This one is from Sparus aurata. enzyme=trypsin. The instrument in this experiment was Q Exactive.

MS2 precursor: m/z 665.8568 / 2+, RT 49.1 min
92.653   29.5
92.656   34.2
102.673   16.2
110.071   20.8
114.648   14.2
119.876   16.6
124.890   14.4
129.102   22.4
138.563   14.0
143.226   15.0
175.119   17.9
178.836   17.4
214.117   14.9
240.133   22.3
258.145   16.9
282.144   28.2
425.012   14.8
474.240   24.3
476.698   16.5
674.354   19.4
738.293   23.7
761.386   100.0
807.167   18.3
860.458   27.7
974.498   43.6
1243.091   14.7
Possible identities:
1. GSIVNVSSINGQR (99%)
Modifications: none
Molecular formula: C54H95N19O20
Monoisotopic mass: 1329.7001 Da
Precursor error: -0.8 ppm
Intensity explained: 46%
Bond coverage: 7 of 12
Source protein: Zgc:101858 (zgc:101858, A0A671XMP5)
Location: 172-184
Taxon: Sparus aurata
Neutral mass: 1329.699 Da
Residues whose order the peaks leave open: G1-I3, S8-I9, N10-Q12
Peak identities:
175.119  y1
474.240  y4
674.354  y6
761.386  y7
860.458  y8
974.498  y9
258.145  b3
240.133  b3-H2O
214.117  int(VN)